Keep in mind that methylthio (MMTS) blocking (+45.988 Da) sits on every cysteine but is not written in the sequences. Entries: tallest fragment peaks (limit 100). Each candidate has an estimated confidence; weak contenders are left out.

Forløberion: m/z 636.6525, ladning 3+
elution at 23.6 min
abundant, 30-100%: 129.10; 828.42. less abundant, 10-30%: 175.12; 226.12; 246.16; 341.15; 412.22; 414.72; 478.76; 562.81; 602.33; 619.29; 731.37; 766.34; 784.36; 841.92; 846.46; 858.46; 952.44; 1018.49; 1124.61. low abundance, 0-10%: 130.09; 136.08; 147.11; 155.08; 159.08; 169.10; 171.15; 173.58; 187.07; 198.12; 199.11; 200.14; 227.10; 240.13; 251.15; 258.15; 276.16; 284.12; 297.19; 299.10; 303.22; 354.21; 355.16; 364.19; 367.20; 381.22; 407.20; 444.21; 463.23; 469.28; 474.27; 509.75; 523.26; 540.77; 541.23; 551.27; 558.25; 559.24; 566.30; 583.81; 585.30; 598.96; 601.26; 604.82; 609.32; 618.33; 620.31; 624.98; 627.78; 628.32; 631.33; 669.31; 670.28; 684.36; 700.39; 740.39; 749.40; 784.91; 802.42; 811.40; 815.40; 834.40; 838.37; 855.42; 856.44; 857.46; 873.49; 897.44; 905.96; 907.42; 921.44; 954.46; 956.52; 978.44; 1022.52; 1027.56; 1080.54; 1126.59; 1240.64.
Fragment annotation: 175.12 (y1), 246.16 (y2), 474.27 (y4), 602.33 (y5), 731.37 (y6), 828.42 (y7), 414.72 (y7²⁺), 956.52 (y8), 478.76 (y8²⁺), 1027.56 (y9), 1124.61 (y10), 562.81 (y10²⁺), 684.36 (y12²⁺), 841.92 (y15²⁺), 905.96 (y16²⁺), 226.12 (b2), 341.15 (b3), 541.23 (b5), 784.36 (b7), 952.44 (b9), 1080.54 (b10), 540.77 (b10²⁺), 585.30 (y5-NH3), 811.40 (y7-NH3), 740.39 (y13-NH3²⁺), 897.44 (y16-NH3²⁺), 766.34 (b7-H2O), 198.12 (a2), 159.08 (int DA-CO), 169.10 (int PA), 187.07 (int DA), 199.11 (int PE-CO), 200.14 (int AK), 227.10 (int PE), 240.13 (int EK-H2O), 258.15 (int EK), 284.12 (int DPA), 297.19 (int PAK), 355.16 (int PEQ), 412.22 (int KDPA), 444.21 (int DAEK)
Call: PQDAEKDPAKPEQVEAR (high, 99%)
Modified residues: none
Formula: C80H130N24O30
Theoretical neutral mass: 1906.9385 Da
Precursor error: -1.5 ppm
Share of listed intensity explained: 57%
Bonds covered: 13 of 16
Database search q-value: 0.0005
Taxon: Mus musculus
Peptide ends: one end was not made by the enzyme
Residues whose order the peaks leave open: A4-E5, K6-D7, V14-E15

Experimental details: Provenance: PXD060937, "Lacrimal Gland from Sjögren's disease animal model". Organism: Mus musculus. Lacrimal glands lysed in 8 M urea buffer, sonicated; 200 µg protein digested with trypsin/Lys-C on S-Trap; nanoLC (C18, 120 min gradient) on Orbitrap Fusion, DDA top-20 HCD, label-free quantitation. Recorded for this sample: material: lacrimal gland; strain: BALB/c; health: healthy control; time: 38 weeks of age; extract: urea lysate, S-Trap tryptic digest. Proteins were digested with trypsin. Acquired on Orbitrap Fusion ETD with HCD.